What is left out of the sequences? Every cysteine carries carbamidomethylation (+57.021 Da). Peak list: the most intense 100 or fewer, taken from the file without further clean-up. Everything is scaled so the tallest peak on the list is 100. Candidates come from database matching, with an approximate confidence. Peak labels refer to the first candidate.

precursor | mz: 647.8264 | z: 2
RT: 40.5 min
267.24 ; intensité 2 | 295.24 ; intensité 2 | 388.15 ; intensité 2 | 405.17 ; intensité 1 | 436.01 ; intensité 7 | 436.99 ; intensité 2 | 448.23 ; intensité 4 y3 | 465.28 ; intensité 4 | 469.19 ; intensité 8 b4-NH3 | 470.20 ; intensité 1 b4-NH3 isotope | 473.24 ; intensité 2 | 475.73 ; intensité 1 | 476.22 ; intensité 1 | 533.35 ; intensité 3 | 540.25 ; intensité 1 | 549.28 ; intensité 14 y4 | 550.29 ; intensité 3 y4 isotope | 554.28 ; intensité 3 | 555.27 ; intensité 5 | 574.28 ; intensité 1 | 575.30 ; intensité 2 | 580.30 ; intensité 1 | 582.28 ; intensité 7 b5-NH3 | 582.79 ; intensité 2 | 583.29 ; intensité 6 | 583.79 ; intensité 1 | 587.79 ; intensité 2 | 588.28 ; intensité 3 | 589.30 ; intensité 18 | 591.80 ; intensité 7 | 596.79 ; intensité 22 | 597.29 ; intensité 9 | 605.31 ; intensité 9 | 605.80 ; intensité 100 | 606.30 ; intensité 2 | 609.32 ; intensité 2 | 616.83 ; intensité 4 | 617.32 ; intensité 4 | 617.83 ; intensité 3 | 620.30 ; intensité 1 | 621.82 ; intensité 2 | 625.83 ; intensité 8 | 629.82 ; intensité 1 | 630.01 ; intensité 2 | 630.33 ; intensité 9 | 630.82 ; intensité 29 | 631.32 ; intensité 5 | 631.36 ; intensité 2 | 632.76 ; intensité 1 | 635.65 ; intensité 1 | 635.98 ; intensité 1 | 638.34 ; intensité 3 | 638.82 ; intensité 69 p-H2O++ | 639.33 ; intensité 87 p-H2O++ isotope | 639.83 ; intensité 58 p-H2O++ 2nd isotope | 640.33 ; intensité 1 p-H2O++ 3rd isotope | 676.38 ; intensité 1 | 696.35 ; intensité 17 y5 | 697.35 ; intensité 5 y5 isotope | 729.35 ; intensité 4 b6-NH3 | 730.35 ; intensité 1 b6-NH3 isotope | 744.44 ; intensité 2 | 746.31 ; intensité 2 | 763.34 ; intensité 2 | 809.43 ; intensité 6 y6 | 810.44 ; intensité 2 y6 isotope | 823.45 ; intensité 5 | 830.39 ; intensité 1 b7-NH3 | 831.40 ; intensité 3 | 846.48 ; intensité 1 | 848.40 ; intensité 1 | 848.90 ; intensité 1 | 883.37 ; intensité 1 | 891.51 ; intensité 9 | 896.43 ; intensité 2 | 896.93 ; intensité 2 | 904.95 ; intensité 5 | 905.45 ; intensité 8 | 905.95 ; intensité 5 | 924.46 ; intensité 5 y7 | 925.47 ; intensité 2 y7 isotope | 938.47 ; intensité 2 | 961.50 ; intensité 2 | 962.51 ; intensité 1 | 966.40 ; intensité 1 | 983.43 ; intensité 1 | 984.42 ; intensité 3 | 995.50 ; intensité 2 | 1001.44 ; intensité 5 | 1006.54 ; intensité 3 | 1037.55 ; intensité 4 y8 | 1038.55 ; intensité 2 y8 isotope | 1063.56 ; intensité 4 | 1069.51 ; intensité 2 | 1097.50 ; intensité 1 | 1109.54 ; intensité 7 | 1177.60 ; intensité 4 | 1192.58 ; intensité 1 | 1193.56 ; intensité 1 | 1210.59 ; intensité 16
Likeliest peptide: QELDLFTCLR
Confidence in the match: very high
Modified residues: only the fixed ones | Theoretical neutral mass: 1293.6387 Da | Error: -0.4 ppm | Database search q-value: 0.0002

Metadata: The analysed material came from Staphylococcus aureus. Experimental condition: strain: USA300 JE2; material: cells; medium: tryptic soy agar with 100 mM MgCl2; time: 24 h growth; extract: streptavidin enrichment of probe-labelled proteins. Enzymatic digestion was performed using trypsin. Acquired on LTQ Orbitrap with CID.